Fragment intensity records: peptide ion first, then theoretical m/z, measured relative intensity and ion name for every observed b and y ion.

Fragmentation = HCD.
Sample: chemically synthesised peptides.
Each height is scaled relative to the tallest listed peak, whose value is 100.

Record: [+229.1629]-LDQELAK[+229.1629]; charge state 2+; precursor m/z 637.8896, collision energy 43
343.254 39 b1
345.223 17 y4++
376.276 99 y1
447.313 42 y2
458.281 100 b2
560.397 23 y3
586.340 21 b3
689.440 10 y4
715.382 56 b4
817.498 12 y5
828.466 18 b5
899.504 8 b6
932.525 15 y6

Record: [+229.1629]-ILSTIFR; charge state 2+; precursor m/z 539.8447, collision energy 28
175.119 99 y1
322.187 11 y2
343.254 63 b1
456.338 24 b2
543.370 20 b3
623.351 25 y5
644.418 61 b4
736.435 98 y6
757.502 100 b5
904.570 58 b6

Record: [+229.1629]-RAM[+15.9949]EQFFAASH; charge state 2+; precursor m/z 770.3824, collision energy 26
156.077 100 y1
243.109 58 y2
314.146 24 y3
385.183 19 y4
386.271 6 b1
504.760 3 b6++
532.251 10 y5
578.295 11 b7++
613.813 25 b8++
649.332 45 b9++
679.320 6 y6
692.848 65 b10++
733.386 7 b4
807.378 5 y7
861.445 3 b5
1008.513 7 b6
1155.582 8 b7
1226.619 13 b8
1297.656 23 b9
1384.688 36 b10

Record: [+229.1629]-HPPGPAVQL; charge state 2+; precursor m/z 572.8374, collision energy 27
132.102 2 y1
260.160 19 y2
309.682 5 b4++
358.208 2 b5++
359.229 5 y3
367.229 54 b1
393.727 56 b6++
430.266 3 y4
443.261 74 b7++
464.282 4 b2
507.290 100 b8++
527.319 4 y5
618.356 9 b4
681.393 2 y7
778.446 28 y8
786.446 12 b6
885.514 34 b7
1013.573 2 b8

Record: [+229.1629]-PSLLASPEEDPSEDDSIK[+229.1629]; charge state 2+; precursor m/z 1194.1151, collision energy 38
327.223 2 b1
376.276 91 y1
414.255 66 b2
489.360 19 y2
527.339 100 b3
576.392 86 y3
640.423 95 b4
691.419 35 y4
711.460 74 b5
795.373 1 y12++
798.492 52 b6
806.446 12 y5
935.488 4 y6
1022.520 3 y7
1024.588 5 b8
1119.573 66 y8
1153.630 5 b9
1234.600 5 y9
1268.657 22 b10
1363.643 2 y10
1589.738 6 y12
1676.770 2 y13

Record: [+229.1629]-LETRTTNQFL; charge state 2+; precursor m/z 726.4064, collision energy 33
132.102 6 y1
279.170 27 y2
343.254 26 b1
407.229 6 y3
415.750 4 b5++
466.274 6 b6++
472.297 45 b2
523.296 25 b7++
587.325 91 b8++
660.859 100 b9++
729.446 6 b4
830.493 3 b5
879.468 4 y7
931.541 3 b6
980.516 37 y8
1045.584 8 b7
1109.559 24 y9
1173.642 8 b8

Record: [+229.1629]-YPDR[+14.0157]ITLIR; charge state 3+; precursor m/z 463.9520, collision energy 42
175.119 100 y1
288.203 12 y2
388.219 14 b4++
393.234 63 b1
393.271 19 y6++
401.287 15 y3
444.761 7 b5++
490.286 2 b2
495.285 32 b6++
499.311 17 y8++
502.335 54 y4
551.827 9 b7++
605.313 39 b3
615.419 30 y5
989.562 4 b6

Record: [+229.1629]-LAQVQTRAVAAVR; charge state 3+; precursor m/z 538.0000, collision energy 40
175.119 100 y1
274.187 4 y2
343.254 19 b1
345.224 7 y3
414.291 30 b2
416.262 26 y4
513.817 15 b7++
515.330 18 y5
535.825 5 y10++
542.350 74 b3
549.335 11 b8++
586.367 37 y6
598.869 26 b9++
599.854 10 y11++
634.388 65 b10++
635.373 41 y12++
641.418 32 b4
669.906 91 b11++
719.441 29 b12++
769.477 16 b5
870.525 4 b6

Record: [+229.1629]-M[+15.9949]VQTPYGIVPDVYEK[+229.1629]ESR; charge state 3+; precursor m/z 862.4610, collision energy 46
175.119 100 y1
262.151 67 y2
374.729 4 y4++
377.206 60 b1
391.194 12 y3
476.274 31 b2
520.782 5 y6++
570.317 21 y7++
604.333 52 b3
676.356 23 y9++
705.380 60 b4
748.451 31 y4
802.433 9 b5
877.494 10 y5
965.496 14 b6
1022.518 10 b7
1040.557 14 y6
1139.626 38 y7
1254.653 5 y8
1351.706 45 y9
1450.774 5 y10

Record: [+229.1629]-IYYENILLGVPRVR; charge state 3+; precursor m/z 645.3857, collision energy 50
175.119 29 y1
264.174 4 y4++
274.187 8 y2
343.254 85 b1
398.761 1 y7++
506.318 100 b2
527.341 17 y4
626.410 1 y5
669.381 52 b3
683.431 8 y6
796.515 6 y7
798.424 58 b4
909.599 3 y8
912.466 39 b5
1025.551 3 b6

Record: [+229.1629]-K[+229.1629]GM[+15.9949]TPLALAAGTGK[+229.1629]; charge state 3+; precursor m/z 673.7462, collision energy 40
267.676 3 y3++
294.218 3 b1++
322.728 5 b2++
376.276 25 y1
396.246 11 b3++
433.297 61 y2
446.770 33 b4++
495.296 3 b5++
534.345 34 y3
551.838 70 b6++
587.357 81 b7++
591.366 100 y4
643.899 23 b8++
662.403 97 y5
679.418 11 b9++
733.441 83 y6
743.447 2 b11++
791.485 3 b3
846.525 30 y7
892.533 5 b4
917.562 20 y8
1030.646 5 y9
1102.669 3 b6
1127.699 17 y10
1173.707 3 b7

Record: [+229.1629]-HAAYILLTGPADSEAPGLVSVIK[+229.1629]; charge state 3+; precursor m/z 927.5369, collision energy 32
336.687 7 b4++
367.229 14 b1
376.276 53 y1
393.229 22 b5++
438.266 8 b2
449.771 15 b6++
489.360 42 y2
506.313 5 b7++
509.303 14 b3
521.347 17 y8++
556.866 7 y9++
588.428 15 y3
633.874 3 b10++
672.367 27 b4
675.460 59 y4
726.906 7 b12++
770.422 5 b13++
774.529 34 y5
785.451 47 b5
834.943 3 b14++
870.462 15 b15++
885.496 8 y16++
887.613 5 y6
898.535 53 b6
944.634 8 y7
947.499 3 b17++
1011.619 42 b7
1041.687 100 y8
1169.688 12 b9
1241.767 5 y10
1328.799 7 y11
1443.826 5 y12
1452.805 3 b12
1611.916 5 y14
1668.879 7 b14
1739.917 10 b15

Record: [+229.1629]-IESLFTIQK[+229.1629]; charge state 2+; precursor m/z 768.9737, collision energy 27
343.254 76 b1
376.276 84 y1
472.297 100 b2
504.334 94 y2
559.329 39 b3
617.418 41 y3
672.413 86 b4
718.466 76 y4
819.481 60 b5
865.534 85 y5
920.529 35 b6
978.619 21 y6
1033.613 26 b7
1065.651 61 y7
1161.672 28 b8
1194.693 41 y8